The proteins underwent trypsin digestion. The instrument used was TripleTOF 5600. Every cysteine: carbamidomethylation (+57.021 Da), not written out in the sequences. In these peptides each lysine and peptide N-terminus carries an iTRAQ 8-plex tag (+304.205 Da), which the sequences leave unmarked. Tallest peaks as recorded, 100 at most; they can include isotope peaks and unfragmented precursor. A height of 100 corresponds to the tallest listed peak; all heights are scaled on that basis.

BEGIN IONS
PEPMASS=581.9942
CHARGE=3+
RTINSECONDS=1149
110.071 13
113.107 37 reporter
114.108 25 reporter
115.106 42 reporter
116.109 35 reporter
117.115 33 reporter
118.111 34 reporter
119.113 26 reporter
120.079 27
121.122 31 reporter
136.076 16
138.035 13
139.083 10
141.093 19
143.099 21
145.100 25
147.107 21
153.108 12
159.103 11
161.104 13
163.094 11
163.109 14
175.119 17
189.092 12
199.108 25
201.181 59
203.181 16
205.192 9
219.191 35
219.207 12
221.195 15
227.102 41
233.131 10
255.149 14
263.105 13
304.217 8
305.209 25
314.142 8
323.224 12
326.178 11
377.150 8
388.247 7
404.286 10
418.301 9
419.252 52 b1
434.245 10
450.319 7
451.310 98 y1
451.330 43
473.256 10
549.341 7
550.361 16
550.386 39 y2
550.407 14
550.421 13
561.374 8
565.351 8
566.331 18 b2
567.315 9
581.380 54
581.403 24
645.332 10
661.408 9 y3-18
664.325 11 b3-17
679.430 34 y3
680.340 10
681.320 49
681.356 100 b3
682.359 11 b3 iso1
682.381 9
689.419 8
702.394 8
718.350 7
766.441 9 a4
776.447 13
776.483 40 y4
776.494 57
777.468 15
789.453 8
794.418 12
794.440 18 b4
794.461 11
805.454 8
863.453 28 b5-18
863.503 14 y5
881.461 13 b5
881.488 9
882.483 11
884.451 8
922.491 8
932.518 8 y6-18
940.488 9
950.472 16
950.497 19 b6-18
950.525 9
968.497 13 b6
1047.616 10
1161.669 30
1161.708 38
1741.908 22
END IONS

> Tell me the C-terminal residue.
It is lysine (K).

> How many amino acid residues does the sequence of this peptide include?
The peptide is 10 residues long.

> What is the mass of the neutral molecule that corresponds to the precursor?
1742.961 Da, obtained as 3 × (m/z − 1.00728).

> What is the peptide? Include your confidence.
NFDISSPEVK
ID confidence: near certain

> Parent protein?
Protein TIC 40, chloroplastic (Ahy_B01g051547, A0A445AM53), residues 351 to 360.